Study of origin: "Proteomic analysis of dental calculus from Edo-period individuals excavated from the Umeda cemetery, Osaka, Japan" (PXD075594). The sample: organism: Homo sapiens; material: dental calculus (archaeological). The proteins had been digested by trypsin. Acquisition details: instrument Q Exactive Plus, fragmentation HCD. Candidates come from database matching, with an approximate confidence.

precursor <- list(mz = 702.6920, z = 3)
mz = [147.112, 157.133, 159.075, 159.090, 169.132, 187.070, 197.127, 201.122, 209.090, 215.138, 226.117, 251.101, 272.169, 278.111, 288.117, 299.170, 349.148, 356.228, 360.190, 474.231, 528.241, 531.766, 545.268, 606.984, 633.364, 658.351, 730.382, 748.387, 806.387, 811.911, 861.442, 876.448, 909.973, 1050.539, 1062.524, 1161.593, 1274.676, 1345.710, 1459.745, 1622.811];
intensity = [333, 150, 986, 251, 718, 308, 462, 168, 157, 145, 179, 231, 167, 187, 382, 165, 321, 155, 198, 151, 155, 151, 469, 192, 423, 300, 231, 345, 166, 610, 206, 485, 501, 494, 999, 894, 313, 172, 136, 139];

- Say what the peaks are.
  y1 +K = 147.112; y5 = 633.364; y6 +D = 748.387; y7 +Q = 876.448; y8 +W = 1062.524; y8++ = 531.766; y9 +V = 1161.593; y10 +I = 1274.676; y11 +A = 1345.710; y12 +N = 1459.745; y12++ = 730.382; y13 +Y = 1622.811; y13++ = 811.911; y14++ +V = 861.442; y15++ +P = 909.973; y15+++ = 606.984; b2 +TG = 159.075; b3 +E = 288.117; internal PV-CO = 169.132; internal GE = 187.070; internal PV = 197.127; internal YN = 278.111; internal NAI = 299.170; internal YNA = 349.148; internal PVY = 360.190; internal PVYN = 474.231; internal PVYNA = 545.268; internal PVYNAI = 658.351; immonium W = 159.090

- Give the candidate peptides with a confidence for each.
  TGEPVYNAIVWQDTRTQK
Match probability: 99%
Runners-up: none in contention